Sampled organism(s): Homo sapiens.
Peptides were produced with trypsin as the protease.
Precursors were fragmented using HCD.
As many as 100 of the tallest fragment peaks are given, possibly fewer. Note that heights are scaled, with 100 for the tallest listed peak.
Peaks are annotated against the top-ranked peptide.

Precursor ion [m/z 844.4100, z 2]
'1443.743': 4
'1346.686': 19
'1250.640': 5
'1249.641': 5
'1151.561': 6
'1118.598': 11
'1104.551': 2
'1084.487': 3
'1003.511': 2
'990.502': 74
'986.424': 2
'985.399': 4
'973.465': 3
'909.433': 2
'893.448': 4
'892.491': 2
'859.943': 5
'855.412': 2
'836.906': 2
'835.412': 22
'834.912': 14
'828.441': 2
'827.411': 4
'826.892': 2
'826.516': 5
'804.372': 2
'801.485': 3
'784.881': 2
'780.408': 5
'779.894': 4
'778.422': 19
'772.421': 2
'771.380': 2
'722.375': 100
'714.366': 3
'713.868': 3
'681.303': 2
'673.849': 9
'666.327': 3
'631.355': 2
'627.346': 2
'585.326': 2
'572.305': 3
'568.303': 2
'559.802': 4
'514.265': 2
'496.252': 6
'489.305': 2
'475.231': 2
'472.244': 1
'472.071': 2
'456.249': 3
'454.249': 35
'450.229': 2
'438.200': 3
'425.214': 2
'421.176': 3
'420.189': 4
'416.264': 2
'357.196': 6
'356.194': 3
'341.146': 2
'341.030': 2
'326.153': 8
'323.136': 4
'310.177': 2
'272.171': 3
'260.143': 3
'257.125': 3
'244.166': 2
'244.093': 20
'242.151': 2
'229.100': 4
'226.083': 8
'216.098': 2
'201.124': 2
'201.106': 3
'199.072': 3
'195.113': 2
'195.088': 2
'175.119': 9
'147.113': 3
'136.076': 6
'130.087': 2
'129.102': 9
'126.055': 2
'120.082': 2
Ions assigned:
* 175.119 = y1
* 416.264 = y3
* 631.355 = y5
* 778.422 = y6
* 893.448 = y7
* 990.502 = y8
* 1118.598 = y9
* 559.802 = y9++
* 1249.641 = y10
* 1346.686 = y11
* 673.849 = y11++
* 1443.743 = y12
* 722.375 = y12++
* 244.093 = b2
* 341.146 = b3
* 438.200 = b4
* 713.868 = y12-NH3++
* 226.083 = b2-H2O
* 323.136 = b3-H2O
* 420.189 = b4-H2O
* 421.176 = b4-NH3
* 216.098 = a2
* 834.912 = p-H2O++
* 835.412 = p-NH3++
* 195.113 = internal-PP
* 201.106 = internal-PM-CO
* 229.100 = internal-PM
* 242.151 = internal-QL
* 260.143 = internal-MK
* 326.153 = internal-PPM
* 357.196 = internal-PMK
* 454.249 = internal-PPMK
* 666.327 = internal-PPMKPD
* 120.082 = imm. F
* 714.366 = y12-NH3++ M+1
* 1250.640 = y10 M+1
Sequence: ENPPMKPDFSQLQR isolated at M+1, high
Modified residues: none | Monoisotopic mass: 1685.8195 Da | Protein match: Histone chaperone ASF1B (ASF1B, Q9NVP2) | Observed mass: 1686.805 Da (M+1 peak) | Residues the ladder does not order: E1-N2, S10-Q11, L12-Q13